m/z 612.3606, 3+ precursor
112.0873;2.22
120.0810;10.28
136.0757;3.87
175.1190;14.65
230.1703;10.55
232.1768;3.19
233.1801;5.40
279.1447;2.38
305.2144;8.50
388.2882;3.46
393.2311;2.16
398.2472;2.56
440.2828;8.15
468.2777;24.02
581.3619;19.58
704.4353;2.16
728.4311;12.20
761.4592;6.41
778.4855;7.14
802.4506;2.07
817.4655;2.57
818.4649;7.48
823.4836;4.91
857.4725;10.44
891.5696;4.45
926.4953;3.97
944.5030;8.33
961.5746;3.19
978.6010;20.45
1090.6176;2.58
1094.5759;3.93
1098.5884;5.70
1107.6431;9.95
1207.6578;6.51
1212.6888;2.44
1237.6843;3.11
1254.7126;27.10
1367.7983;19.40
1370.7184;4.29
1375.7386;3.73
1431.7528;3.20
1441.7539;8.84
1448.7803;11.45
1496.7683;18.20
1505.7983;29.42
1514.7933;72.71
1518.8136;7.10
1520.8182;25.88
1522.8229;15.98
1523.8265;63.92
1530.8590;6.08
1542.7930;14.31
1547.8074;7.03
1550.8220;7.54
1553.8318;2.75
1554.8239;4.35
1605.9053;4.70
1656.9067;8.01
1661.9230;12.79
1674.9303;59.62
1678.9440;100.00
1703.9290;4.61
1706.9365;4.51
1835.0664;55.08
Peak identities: [(112.0873, "imm(R-NH3)"), (120.0810, "imm(F)"), (136.0757, "imm(Y)"), (175.1190, "y1"), (305.2144, "whole tag"), (440.2828, "a1"), (468.2777, "b1"), (581.3619, "b2"), (704.4353, "y3-NH3"), (728.4311, "b3"), (761.4592, "y4-NH3"), (778.4855, "y4"), (857.4725, "b4"), (891.5696, "y5"), (926.4953, "b5-H2O"), (944.5030, "b5"), (961.5746, "y6-NH3"), (978.6010, "y6"), (1090.6176, "y7-NH3"), (1107.6431, "y7"), (1237.6843, "y8-NH3"), (1254.7126, "y8"), (1367.7983, "y9"), (1835.0664, "parent")]
Possible sequences:
  (tmtpro)-YIFESLGNK(tmtpro)R | firm
Mods: a TMTpro tag on the N-terminus and a TMTpro tag on K9
Elemental formula: C72[13C]14H137N17[15N]4O22
Mass error: +0.1 ppm
Intensity explained: 34%
Cleavages seen: 7 of 9
From protein: Myosin-binding protein C, cardiac-type-like (LOC103067958, A0A9F2R9T7)
Residues: 418-427
Species: Python bivittatus
Observed mass: 1834.060 Da

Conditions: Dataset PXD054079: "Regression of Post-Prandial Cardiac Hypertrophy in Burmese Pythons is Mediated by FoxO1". The sample under study is from Python bivittatus. Experimental condition: material: heart ventricle tissue; mixed: pooled feeding timepoints (TMT multiplex). The digesting enzyme was trypsin. The mass spectrometer was Q Exactive HF-X. These are deconvoluted peaks, so an ion of higher charge, the precursor included, can appear at its 1+ m/z.